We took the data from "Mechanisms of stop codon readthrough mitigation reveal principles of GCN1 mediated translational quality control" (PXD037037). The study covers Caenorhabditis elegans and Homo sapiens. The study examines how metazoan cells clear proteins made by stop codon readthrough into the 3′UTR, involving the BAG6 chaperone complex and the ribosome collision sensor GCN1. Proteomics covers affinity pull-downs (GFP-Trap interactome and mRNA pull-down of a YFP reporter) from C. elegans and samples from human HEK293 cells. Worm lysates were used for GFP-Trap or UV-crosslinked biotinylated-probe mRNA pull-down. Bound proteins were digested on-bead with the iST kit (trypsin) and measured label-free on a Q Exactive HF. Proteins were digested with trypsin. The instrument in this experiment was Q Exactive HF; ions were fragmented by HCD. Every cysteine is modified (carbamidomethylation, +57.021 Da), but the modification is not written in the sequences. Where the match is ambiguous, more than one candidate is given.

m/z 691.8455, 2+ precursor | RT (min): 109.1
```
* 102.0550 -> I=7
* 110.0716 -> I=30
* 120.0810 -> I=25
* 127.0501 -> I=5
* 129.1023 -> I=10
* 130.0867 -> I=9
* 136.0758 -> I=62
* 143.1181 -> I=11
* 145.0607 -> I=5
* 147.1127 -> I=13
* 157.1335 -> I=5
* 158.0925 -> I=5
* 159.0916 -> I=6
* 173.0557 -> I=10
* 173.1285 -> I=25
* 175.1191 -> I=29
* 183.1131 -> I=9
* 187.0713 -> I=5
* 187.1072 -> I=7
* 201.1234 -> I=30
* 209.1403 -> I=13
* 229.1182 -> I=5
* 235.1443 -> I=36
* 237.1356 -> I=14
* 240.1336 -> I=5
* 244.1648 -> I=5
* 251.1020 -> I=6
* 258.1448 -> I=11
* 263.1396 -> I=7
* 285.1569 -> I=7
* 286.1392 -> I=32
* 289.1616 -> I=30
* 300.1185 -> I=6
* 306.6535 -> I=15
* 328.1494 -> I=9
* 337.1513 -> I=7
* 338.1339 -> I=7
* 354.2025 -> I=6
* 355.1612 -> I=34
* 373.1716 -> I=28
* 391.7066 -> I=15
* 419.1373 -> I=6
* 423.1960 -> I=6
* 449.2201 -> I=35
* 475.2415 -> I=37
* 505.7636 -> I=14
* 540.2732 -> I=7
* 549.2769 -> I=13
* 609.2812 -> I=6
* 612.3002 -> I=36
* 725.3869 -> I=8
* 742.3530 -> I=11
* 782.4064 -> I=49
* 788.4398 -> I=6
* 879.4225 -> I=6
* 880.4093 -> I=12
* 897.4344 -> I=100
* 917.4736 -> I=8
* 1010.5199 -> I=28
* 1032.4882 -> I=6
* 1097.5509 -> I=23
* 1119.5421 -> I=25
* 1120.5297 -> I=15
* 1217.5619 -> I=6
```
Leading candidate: GDLSLN[Deamidated]GIHWGGR - almost certain
Modifications: deamidation on N6
Formula: C60H91N19O19
Theoretical neutral mass: 1381.6739 Da
Precursor mass error: +1.9 ppm
Matched intensity: 63%
Source protein: Galectin (lec-4, Q9GNP5)
Position in protein: 136-148
Organism: Caenorhabditis elegans
Order not shown by the fragments: G1-D2
Assigned peaks: 110.0716 -> imm(H), 145.0607 -> a2, 158.0925 -> y1-NH3, 159.0916 -> imm(W), 173.0557 -> b2, 173.1285 -> int LS-CO, 175.1191 -> y1, 183.1131 -> int LS-H2O, 201.1234 -> int LS, 229.1182 -> int DL, 258.1448 -> a3, 286.1392 -> b3, 289.1616 -> y3, 355.1612 -> b4-H2O, 373.1716 -> b4, 391.7066 -> y7++, 423.1960 -> int N[Deamidated]GIH, 449.2201 -> y8++, 475.2415 -> y4, 505.7636 -> y9++, 540.2732 -> y10-H2O++, 549.2769 -> y10++, 612.3002 -> y5, 725.3869 -> y6, 782.4064 -> y7, 880.4093 -> y8-NH3, 897.4344 -> y8, 1010.5199 -> y9, 1097.5509 -> y10